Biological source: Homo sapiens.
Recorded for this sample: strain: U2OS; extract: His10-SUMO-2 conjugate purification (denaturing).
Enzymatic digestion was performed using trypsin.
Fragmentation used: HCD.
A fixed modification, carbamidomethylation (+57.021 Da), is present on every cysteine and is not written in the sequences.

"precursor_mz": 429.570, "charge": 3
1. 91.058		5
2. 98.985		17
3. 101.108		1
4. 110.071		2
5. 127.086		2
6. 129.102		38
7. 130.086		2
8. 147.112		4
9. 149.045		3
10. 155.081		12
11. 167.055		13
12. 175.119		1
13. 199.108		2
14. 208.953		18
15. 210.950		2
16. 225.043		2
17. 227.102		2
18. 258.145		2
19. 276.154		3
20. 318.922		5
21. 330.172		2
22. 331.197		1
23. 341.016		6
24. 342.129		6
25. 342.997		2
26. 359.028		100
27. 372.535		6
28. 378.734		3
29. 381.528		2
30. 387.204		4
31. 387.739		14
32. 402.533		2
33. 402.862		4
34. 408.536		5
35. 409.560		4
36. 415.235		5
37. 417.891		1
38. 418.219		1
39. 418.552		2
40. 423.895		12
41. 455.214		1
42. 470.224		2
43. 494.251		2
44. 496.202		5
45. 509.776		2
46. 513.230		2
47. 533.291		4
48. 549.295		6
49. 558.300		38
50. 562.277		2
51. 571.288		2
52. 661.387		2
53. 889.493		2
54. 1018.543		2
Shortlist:
1. [Carbamyl]-KPEDIKKEEK (prob. 99%)
Modified residues: carbamylation on the N-terminus | Formula: C55H95N15O20 | Explained intensity: 40% | From protein: Scaffold attachment factor B2 (SAFB2, Q14151) | Protein's organism: Homo sapiens | Order not shown by the fragments: K7-E8
Explained peaks: K immonium 101.11, y1-H2O 129.10, y1-NH3 130.09, y1 147.11, y2-H2O 258.15, y2 276.15, y5(2+) 331.20, int. PED 342.13, y9(3+) 372.54, y6-H2O(2+) 378.73, y6(2+) 387.74, prec-NH3(3+) 423.90, int. PEDI 455.21, b4-NH3 496.20, y8(2+) 509.78, b4 513.23, y4 533.29, y9-H2O(2+) 549.30, y9(2+) 558.30, y5 661.39, y7 889.49, y8 1018.54